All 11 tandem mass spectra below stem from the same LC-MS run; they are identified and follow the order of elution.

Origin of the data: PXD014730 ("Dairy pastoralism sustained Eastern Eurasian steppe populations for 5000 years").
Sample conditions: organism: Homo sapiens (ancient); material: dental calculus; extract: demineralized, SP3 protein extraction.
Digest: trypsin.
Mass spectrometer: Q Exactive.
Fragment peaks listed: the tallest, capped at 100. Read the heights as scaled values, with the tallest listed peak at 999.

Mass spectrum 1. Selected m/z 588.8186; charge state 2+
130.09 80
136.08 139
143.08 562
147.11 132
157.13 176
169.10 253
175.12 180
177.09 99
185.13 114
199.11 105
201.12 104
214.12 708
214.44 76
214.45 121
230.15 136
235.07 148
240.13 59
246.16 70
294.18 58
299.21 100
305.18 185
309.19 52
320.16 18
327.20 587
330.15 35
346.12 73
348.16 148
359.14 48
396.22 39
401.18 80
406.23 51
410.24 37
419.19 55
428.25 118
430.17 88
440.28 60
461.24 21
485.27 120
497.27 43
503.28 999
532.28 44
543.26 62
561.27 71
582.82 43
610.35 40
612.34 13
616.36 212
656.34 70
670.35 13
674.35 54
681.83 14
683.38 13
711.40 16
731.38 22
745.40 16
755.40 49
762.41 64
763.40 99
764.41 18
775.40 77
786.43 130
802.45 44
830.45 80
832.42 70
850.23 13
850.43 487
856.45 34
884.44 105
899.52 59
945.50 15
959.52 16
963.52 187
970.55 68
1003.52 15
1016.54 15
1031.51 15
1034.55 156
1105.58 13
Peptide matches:
1) AAALSM(ox)IPTKTG: 99%
Theoretical neutral mass: 1175.6220 Da
Matched intensity: 75%
Termini: one end was not made by the enzyme
Ion assignments: 143.08 b2, 157.13 internal-AL-CO, 177.09 y2, 185.13 internal-AL, 199.11 internal-PT, 201.12 internal-LS, 214.12 b3, 230.15 internal-TK, 235.07 internal-SM(ox), 299.21 a4, 305.18 y3, 309.19 b4-H2O, 327.20 b4, 330.15 internal-LSM(ox)-H2O, 348.16 internal-LSM(ox), 396.22 b5-H2O, 406.23 y4, 419.19 internal-ALSM(ox), 428.25 internal-PTKT, 440.28 internal-IPTK, 461.24 internal-LSM(ox)I, 485.27 y5-H2O, 497.27 b6-CH4SO, 503.28 y5, 543.26 b6-H2O, 561.27 b6, 610.35 b7-CH4SO, 616.36 y6, 656.34 b7-H2O, 674.35 b7, 763.40 y7, 786.43 y8-CH4SO, 832.42 y8-H2O, 850.43 y8, 899.52 y9-CH4SO, 945.50 y9-H2O, 963.52 y9, 970.55 y10-CH4SO, 1016.54 y10-H2O, 1034.55 y10, 1105.58 y11

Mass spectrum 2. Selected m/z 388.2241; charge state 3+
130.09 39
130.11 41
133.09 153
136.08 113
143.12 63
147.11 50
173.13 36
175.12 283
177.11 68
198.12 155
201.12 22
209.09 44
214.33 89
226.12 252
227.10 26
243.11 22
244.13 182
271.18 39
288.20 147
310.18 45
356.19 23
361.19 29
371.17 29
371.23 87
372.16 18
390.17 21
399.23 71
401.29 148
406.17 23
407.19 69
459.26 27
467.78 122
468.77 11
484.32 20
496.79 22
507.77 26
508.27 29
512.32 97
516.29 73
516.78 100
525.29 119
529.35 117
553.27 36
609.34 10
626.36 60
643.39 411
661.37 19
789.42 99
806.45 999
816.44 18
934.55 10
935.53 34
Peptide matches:
1) IN(deam)KYNQLLR: 99%
Theoretical neutral mass: 1161.6506 Da
Matched intensity: 67%
Ion assignments: 136.08 Imm-Y, 175.12 y1, 201.12 a2, 243.11 internal-NQ, 244.13 internal-N(deam)K, 271.18 y2-NH3, 288.20 y2, 356.19 internal-NQL, 401.29 y3, 406.17 internal-YNQ, 407.19 internal-N(deam)KY, 459.26 y7-NH3(2+), 467.78 y7(2+), 512.32 y4-NH3, 516.78 y8-NH3(2+), 525.29 y8(2+), 529.35 y4, 626.36 y5-NH3, 643.39 y5, 789.42 y6-NH3, 806.45 y6, 934.55 y7

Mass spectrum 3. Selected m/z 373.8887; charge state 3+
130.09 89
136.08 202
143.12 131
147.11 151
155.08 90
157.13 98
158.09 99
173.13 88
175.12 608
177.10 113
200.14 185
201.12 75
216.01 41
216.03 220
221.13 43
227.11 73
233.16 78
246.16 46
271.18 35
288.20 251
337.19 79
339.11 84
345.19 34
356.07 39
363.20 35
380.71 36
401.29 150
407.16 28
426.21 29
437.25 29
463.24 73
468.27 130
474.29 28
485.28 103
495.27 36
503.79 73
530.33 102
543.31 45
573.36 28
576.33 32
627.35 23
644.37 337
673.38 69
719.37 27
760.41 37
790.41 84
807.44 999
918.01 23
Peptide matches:
1) IAKYNQ(deam)LLR: 99%
Theoretical neutral mass: 1118.6448 Da
Matched intensity: 64%
Ion assignments: 136.08 Imm-Y, 157.13 a2, 158.09 y1-NH3, 175.12 y1, 200.14 internal-AK, 271.18 y2-NH3, 288.20 y2, 363.20 internal-AKY, 401.29 y3, 407.16 internal-YNQ(deam), 468.27 y7(2+), 495.27 y8-NH3(2+), 503.79 y8(2+), 530.33 y4, 627.35 y5-NH3, 644.37 y5, 719.37 b6, 790.41 y6-NH3, 807.44 y6

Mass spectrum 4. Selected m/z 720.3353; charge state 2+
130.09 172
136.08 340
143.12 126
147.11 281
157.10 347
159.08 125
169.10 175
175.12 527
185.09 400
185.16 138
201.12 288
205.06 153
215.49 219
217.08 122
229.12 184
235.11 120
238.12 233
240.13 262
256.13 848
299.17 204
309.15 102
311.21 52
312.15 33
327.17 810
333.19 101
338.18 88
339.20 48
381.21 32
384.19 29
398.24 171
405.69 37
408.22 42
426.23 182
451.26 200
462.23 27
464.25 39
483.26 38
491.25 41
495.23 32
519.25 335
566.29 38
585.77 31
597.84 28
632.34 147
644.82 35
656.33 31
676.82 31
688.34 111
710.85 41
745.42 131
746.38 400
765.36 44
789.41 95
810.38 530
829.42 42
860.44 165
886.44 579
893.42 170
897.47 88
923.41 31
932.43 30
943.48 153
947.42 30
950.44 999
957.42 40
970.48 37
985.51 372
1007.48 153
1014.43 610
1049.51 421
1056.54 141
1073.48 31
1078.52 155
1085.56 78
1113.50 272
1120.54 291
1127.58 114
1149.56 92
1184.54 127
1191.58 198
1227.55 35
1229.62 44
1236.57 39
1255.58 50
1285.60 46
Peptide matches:
1) SPAAVGM(ox)PM(diox)DLFR: 85%
Theoretical neutral mass: 1438.6585 Da
Matched intensity: 54%
Ion assignments: 157.10 a2, 175.12 y1, 185.09 b2, 238.12 b3-H2O, 240.13 internal-PAA, 256.13 b3, 299.17 a4, 309.15 b4-H2O, 327.17 b4, 339.20 internal-PAAV, 398.24 a5, 405.69 y6(2+), 408.22 b5-H2O, 426.23 b5, 483.26 b6, 566.29 b7-CH4SO, 644.82 y12-CH4SO(2+), 676.82 y12(2+), 688.34 prec-CH4SO(2+), 810.38 y6, 893.42 y7-CH4SO, 950.44 y8-CH4SO, 957.42 y7, 1014.43 y8, 1049.51 y9-CH4SO, 1113.50 y9, 1120.54 y10-CH4SO, 1184.54 y10, 1191.58 y11-CH4SO, 1255.58 y11

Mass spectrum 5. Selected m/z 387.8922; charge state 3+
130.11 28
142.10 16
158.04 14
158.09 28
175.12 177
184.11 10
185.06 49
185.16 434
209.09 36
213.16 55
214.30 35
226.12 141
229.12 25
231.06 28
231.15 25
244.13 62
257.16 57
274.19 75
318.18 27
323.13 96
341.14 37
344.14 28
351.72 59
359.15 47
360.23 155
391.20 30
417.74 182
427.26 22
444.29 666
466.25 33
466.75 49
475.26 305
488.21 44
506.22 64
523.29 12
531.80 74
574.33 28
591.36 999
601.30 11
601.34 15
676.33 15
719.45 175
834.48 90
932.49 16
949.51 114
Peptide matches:
1) VLN(deam)DKFGIVR: 99%
Theoretical neutral mass: 1160.6554 Da
Matched intensity: 88%
Ion assignments: 158.09 y1-NH3, 175.12 y1, 185.16 a2, 213.16 b2, 229.12 internal-LN(deam), 231.06 internal-N(deam)D, 244.13 internal-DK, 257.16 y2-NH3, 274.19 y2, 318.18 internal-FGI, 344.14 internal-LN(deam)D, 351.72 y6-NH3(2+), 359.15 internal-N(deam)DK, 360.23 y6(2+), 391.20 internal-DKF, 417.74 y7(2+), 427.26 y4-NH3, 444.29 y4, 466.25 y8-H2O(2+), 466.75 y8-NH3(2+), 475.26 y8(2+), 506.22 internal-N(deam)DKF, 531.80 y9(2+), 574.33 y5-NH3, 591.36 y5, 719.45 y6, 834.48 y7, 932.49 y8-NH3, 949.51 y8

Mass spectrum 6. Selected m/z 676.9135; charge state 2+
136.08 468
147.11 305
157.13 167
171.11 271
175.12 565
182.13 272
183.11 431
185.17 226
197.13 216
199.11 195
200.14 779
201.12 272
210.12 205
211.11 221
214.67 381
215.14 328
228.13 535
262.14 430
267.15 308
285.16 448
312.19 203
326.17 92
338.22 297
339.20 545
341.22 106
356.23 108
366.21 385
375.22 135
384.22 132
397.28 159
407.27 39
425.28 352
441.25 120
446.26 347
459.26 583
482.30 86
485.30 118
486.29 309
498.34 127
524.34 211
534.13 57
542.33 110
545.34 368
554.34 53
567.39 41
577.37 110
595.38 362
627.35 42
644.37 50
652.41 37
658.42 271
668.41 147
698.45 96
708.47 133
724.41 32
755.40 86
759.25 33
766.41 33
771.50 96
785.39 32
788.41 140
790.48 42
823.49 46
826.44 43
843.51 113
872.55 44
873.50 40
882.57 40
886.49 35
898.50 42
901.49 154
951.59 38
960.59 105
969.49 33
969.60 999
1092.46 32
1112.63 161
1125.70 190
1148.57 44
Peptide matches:
1) QVGVPTILVALN(deam)K: 99%
Theoretical neutral mass: 1351.8075 Da
Matched intensity: 54%
Ion assignments: 147.11 y1, 171.11 internal-VA, 197.13 internal-VP, 199.11 internal-PT, 200.14 a2, 210.12 b2-H2O, 211.11 b2-NH3, 215.14 internal-TI, 228.13 b2, 262.14 y2, 267.15 b3-H2O, 285.16 b3, 312.19 internal-PTI, 356.23 a4, 366.21 b4-H2O, 375.22 y3, 384.22 b4, 397.28 internal-ILVA, 425.28 internal-PTIL, 446.26 y4, 485.30 y9(2+), 524.34 internal-PTILV, 554.34 y11-H2O(2+), 595.38 internal-PTILVA, 658.42 y6, 771.50 y7, 790.48 b8-H2O, 872.55 y8, 951.59 y9-H2O, 960.59 b10-H2O, 969.60 y9, 1125.70 y11

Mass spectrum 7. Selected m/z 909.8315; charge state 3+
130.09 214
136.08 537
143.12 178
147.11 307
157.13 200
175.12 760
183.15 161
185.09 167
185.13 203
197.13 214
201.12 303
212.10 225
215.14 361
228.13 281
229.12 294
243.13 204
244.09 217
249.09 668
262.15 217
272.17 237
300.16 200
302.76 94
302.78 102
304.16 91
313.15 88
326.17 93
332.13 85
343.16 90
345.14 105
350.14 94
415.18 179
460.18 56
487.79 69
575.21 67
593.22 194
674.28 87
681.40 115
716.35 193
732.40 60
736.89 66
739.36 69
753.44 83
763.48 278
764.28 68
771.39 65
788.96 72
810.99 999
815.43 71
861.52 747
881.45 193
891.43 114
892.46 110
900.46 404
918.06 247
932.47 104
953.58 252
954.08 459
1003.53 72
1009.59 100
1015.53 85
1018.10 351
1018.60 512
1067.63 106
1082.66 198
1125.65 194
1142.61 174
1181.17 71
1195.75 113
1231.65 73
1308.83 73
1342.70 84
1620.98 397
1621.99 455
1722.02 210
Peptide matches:
1) M(ox)TTQDVEAITPNTLINIRPVTAAIK selected as M+1: 99%
Theoretical neutral mass: 2725.4684 Da
Matched intensity: 50%
Ion assignments: 130.09 y1-NH3, 147.11 y1, 185.09 b2-CH4SO, 249.09 b2, 300.16 internal-VEA, 313.15 internal-TPN, 332.13 b3-H2O, 343.16 internal-QDV, 345.14 internal-TQD, 350.14 b3, 415.18 internal-DVEA, 460.18 b4-H2O, 575.21 b5-H2O, 593.22 b5, 674.28 b6-H2O, 810.99 y15(2+), 861.52 y16(2+), 918.06 y17(2+), 953.58 y18(2+), 954.08 y18(2+) isotope, 1009.59 y19-NH3(2+), 1018.10 y19(2+), 1018.60 y19(2+) isotope, 1067.63 y20(2+), 1082.66 y10, 1195.75 y11, 1308.83 y12, 1620.98 y15, 1621.99 y15 isotope, 1722.02 y16

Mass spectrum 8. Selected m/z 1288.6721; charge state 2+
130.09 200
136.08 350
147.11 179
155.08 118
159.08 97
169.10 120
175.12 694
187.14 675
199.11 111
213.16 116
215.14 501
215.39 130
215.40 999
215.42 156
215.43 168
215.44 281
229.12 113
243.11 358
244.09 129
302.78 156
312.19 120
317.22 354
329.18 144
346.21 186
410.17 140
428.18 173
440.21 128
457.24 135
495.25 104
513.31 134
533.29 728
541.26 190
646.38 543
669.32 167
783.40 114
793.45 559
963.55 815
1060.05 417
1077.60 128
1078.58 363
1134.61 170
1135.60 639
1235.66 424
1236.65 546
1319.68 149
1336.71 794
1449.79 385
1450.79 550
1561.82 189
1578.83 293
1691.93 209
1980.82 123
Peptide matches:
1) TLNQPDSQLQ(deam)LTTGNGLFLSEGLK selected as M+1: 90%
Theoretical neutral mass: 2574.3177 Da
Matched intensity: 65%
Ion assignments: 130.09 y1-NH3, 147.11 y1, 159.08 internal-TG, 187.14 a2, 215.14 b2, 243.11 internal-NQ, 317.22 y3, 329.18 b3, 428.18 internal-QPDS, 440.21 b4-NH3, 457.24 b4, 533.29 y5, 541.26 internal-PDSQL, 646.38 y6, 669.32 b6, 793.45 y7, 963.55 y9, 1060.05 y20(2+), 1077.60 y10, 1134.61 y11, 1135.60 y11 isotope, 1235.66 y12, 1319.68 y13-NH3, 1336.71 y13, 1449.79 y14, 1450.79 y14 isotope, 1561.82 y15-NH3, 1578.83 y15, 1691.93 y16

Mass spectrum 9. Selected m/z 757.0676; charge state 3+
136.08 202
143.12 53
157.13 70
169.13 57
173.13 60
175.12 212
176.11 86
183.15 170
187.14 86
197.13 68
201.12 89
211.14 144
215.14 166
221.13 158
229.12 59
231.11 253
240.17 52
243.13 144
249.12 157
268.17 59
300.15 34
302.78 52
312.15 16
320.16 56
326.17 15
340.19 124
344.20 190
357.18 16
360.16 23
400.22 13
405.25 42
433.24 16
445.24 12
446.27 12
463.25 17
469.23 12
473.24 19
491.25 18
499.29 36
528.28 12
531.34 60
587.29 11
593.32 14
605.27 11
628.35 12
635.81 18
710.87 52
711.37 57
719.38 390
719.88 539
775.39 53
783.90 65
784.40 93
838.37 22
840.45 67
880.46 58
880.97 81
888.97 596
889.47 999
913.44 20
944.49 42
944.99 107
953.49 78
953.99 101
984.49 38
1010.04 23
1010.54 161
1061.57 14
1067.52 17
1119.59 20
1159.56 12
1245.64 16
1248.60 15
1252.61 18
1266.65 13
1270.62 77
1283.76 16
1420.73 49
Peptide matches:
1) FTLEPLEPGFGYTLGNSLRR selected as M+2: 90%
Theoretical neutral mass: 2266.1746 Da
Matched intensity: 84%
Ion assignments: 136.08 Imm-Y, 173.13 internal-SL-CO, 175.12 y1, 183.15 internal-PL-CO, 187.14 internal-TL-CO, 197.13 internal-TL-H2O, 201.12 internal-SL, 211.14 internal-PL, 215.14 internal-TL, 221.13 a2, 231.11 b2-H2O, 243.13 internal-LE, 249.12 b2, 340.19 internal-LEP, 344.20 b3-H2O, 463.25 a4, 469.23 internal-EPLE, 473.24 b4-H2O, 491.25 b4, 531.34 y4, 628.35 y5-NH3, 710.87 y13-NH3(2+), 711.37 y13-NH3(2+) isotope, 719.38 y13(2+), 719.88 y13(2+) isotope, 775.39 y14-NH3(2+), 783.90 y14(2+), 784.40 y14(2+) isotope, 840.45 y15(2+), 880.46 y16-NH3(2+), 880.97 y16-NH3(2+) isotope, 888.97 y16(2+), 889.47 y16(2+) isotope, 944.49 y17-H2O(2+), 944.99 y17-NH3(2+), 953.49 y17(2+), 953.99 y17(2+) isotope, 1010.04 y18(2+), 1010.54 y18(2+) isotope, 1119.59 y10-NH3, 1266.65 y11-NH3, 1420.73 y13-NH3

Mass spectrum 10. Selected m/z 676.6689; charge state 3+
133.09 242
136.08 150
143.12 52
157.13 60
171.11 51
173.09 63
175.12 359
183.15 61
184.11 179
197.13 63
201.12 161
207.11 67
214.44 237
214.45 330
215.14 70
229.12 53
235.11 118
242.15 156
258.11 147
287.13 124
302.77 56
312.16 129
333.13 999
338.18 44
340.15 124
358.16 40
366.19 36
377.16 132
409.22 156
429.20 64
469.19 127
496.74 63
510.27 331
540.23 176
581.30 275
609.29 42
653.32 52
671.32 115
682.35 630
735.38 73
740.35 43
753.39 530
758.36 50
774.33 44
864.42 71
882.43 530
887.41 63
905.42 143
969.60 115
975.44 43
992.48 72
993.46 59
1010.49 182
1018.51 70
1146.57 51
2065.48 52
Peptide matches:
1) EN(deam)LEAISFLQEATATAYR: 95%
Theoretical neutral mass: 2026.9848 Da
Matched intensity: 63%
Ion assignments: 136.08 Imm-Y, 173.09 internal-AT, 175.12 y1, 201.12 internal-IS, 207.11 internal-SF-CO, 229.12 internal-N(deam)L, 235.11 internal-SF, 242.15 internal-LQ, 258.11 internal-QE, 338.18 y2, 340.15 b3-H2O, 358.16 b3, 409.22 y3, 429.20 internal-N(deam)LEA, 469.19 b4-H2O, 496.74 y9-H2O(2+), 510.27 y4, 540.23 b5-H2O, 581.30 y5, 653.32 b6-H2O, 671.32 b6, 682.35 y6, 735.38 y7-H2O, 740.35 b7-H2O, 753.39 y7, 758.36 b7, 864.42 y8-H2O, 882.43 y8, 887.41 b8-H2O, 905.42 b8, 992.48 y9-H2O, 993.46 y9-NH3, 1010.49 y9, 1018.51 b9, 1146.57 b10

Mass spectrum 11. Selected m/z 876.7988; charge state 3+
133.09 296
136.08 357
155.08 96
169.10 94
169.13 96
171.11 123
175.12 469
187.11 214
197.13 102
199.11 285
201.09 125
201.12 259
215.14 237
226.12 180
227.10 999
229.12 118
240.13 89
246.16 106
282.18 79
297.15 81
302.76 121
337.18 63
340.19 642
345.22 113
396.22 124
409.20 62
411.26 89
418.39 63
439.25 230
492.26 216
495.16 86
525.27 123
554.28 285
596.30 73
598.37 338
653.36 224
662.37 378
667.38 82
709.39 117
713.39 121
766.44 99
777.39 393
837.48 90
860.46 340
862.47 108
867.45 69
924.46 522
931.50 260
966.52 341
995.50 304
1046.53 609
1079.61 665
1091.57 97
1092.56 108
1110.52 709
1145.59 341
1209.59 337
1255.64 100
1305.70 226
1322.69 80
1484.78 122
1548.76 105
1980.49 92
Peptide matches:
1) IEKPQAVEALPEIVDAFDGIM(ox)VAR selected as M+1: 99%
Theoretical neutral mass: 2626.3676 Da
Matched intensity: 81%
Ion assignments: 171.11 internal-AV, 175.12 y1, 199.11 internal-PE-CO, 201.09 internal-EA, 201.12 internal-VE-CO, 215.14 a2, 226.12 internal-PQ, 227.10 internal-PE, 229.12 internal-VE, 246.16 y2, 282.18 internal-ALP, 297.15 internal-PQA, 340.19 internal-LPE, 345.22 y3, 396.22 internal-PQAV, 439.25 internal-PEIV, 492.26 y4, 525.27 internal-PQAVE, 554.28 internal-PEIVD, 596.30 internal-PQAVEA, 598.37 y6-CH4SO, 653.36 b12(2+), 662.37 y6, 667.38 b6, 713.39 y7-CH4SO, 766.44 b7, 777.39 y7, 860.46 y8-CH4SO, 924.46 y8, 931.50 y9-CH4SO, 966.52 b9, 995.50 y9, 1046.53 y10-CH4SO, 1079.61 b10, 1110.52 y10, 1145.59 y11-CH4SO, 1209.59 y11, 1305.70 b12, 1484.78 y14-CH4SO, 1548.76 y14